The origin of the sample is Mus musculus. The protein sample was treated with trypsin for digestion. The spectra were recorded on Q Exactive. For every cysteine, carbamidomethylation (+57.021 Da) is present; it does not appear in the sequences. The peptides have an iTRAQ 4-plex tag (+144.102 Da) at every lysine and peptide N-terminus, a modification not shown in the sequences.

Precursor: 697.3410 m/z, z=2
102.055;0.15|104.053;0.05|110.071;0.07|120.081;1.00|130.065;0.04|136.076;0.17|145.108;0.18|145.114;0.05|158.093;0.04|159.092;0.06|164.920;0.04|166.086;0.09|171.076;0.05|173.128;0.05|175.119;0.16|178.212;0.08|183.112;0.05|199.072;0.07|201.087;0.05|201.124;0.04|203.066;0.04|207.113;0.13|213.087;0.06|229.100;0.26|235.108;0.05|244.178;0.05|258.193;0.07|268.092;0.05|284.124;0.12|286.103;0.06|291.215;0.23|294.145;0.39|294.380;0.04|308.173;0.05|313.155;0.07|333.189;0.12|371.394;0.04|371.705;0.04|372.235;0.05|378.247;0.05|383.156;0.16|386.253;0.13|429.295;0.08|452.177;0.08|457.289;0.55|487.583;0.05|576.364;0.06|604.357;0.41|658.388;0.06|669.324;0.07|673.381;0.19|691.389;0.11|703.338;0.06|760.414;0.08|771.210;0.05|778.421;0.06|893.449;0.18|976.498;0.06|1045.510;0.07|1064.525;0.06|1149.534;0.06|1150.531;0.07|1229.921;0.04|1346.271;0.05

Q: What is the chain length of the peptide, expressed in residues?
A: Number of residues: 12.

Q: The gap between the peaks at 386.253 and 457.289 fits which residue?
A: The gap is 71.036, which matches alanine (A), residue mass 71.037.

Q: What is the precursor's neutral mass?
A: The neutral mass is 1392.667 Da, from (m/z − 1.00728) × 2.

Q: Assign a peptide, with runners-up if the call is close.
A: LAGAFSSDTSFF (secure, 99%)

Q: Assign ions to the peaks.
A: 120.081 = immonium F; 457.289 = b4; 604.357 = b5; 673.381 = b6-H2O; 145.108 = cleaved tag; 893.449 = b8; 207.113 = int FS-CO; 386.253 = b3; 691.389 = b6; 166.086 = y1; 760.414 = b7-H2O; 429.295 = a4; 313.155 = y2; 258.193 = b1; 576.364 = a5; 778.421 = b7; 235.108 = int FS; 203.066 = int SD

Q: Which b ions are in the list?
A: b1, b3, b4, b5, b6, b7 and b8.

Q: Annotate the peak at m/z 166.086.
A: The peak at m/z 166.086 comes from y1, that is, the last residue (F), charge 1+.

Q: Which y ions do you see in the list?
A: y1 and y2.

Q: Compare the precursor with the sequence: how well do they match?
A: Calc. m/z 697.3414, error -0.6 ppm.